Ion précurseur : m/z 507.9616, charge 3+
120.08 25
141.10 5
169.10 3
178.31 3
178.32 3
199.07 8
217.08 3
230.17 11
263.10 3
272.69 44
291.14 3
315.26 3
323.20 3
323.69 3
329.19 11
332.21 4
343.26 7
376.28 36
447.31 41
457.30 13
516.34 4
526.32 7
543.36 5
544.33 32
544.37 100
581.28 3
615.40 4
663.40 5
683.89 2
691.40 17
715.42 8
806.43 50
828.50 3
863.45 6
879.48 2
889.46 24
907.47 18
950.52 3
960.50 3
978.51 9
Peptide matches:
#1 [+229.1629]-INSFDTAPAK[+229.1629] (99%)
PTMs: a TMT 6/10/11-plex tag on the N-terminus and a TMT 6/10/11-plex tag on K10; Monoisotopic mass: 1520.8604 Da; Error: +1.7 ppm; Bonds covered: 9 of 9; Neutral mass: 1520.863 Da
Fragment ions:
120.08 25 immonium F
141.10 5 AP-CO internal
169.10 3 AP internal
178.31 3 ?
178.32 3 ?
199.07 8 DT-H2O internal
217.08 3 DT internal
230.17 11 whole tag
263.10 3 FD internal
272.69 44 y3++
291.14 3 ?
315.26 3 a1+
323.20 3 ?
323.69 3 ?
329.19 11 ?
332.21 4 ?
343.26 7 b1+
376.28 36 y1+
447.31 41 y2+
457.30 13 b2+
516.34 4 a3+
526.32 7 b3-H2O+
543.36 5 ?
544.33 32 b3+
544.37 100 y3+
581.28 3 ?
615.40 4 y4+
663.40 5 a4+
683.89 2 ?
691.40 17 b4+
715.42 8 ?
806.43 50 b5+
828.50 3 ?
863.45 6 ?
879.48 2 a6+
889.46 24 b6-H2O+
907.47 18 b6+
950.52 3 a7+
960.50 3 b7-H2O+
978.51 9 b7+
Apparently also in the isolation window: [+229.1629]-GVVTEIIHDPGR (3+), giving 329.19 y3+, 581.28 y5+, 715.42 b5+, 828.50 b6+

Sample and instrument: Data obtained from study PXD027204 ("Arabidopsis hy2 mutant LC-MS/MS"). The sample is from Arabidopsis thaliana. Sample details: strain: Col-4; material: seedlings; genotype: wild type; medium: half-strength Murashige and Skoog, 1% sucrose, agar; fraction: 5. The proteins were cleaved with trypsin. The instrument was Orbitrap Fusion Lumos, and the fragmentation method was HCD.